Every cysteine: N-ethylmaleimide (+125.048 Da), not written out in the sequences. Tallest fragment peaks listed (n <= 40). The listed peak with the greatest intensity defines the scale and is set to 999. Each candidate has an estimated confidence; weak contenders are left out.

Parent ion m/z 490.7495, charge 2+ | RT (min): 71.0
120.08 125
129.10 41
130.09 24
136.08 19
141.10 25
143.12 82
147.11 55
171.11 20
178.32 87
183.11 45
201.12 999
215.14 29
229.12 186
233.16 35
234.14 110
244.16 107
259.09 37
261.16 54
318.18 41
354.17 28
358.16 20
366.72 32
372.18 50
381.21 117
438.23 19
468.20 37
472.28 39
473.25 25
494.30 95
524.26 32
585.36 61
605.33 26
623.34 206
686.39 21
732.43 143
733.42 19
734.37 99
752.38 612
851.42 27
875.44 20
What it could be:
1. DLEELFSK (tentative, 60%)
2. DLEEIFSK (speculative, 35%)
The sequence fits with Ile and with Leu.
Precursor neutral mass: 979.484 Da
Explained peaks, taking the likeliest candidate: 120.08 Imm-F, 129.10 y1-18, 130.09 y1-17, 147.11 y1, 201.12 a2, 229.12 b2, 233.16 int LF-28, 234.14 y2, 259.09 int EE, 261.16 int LF, 354.17 int LEE-18, 358.16 b3, 372.18 int LEE, 381.21 y3, 494.30 y4, 605.33 y5-18, 623.34 y5, 734.37 y6-18, 752.38 y6

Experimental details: Species listed for the study: Yarrowia lipolytica and Rhodotorula toruloides. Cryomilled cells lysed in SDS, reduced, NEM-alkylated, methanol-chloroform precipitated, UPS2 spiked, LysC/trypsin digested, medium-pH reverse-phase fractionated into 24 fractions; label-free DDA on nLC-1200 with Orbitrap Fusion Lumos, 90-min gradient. Digested with trypsin. The peptide ions were fragmented by HCD.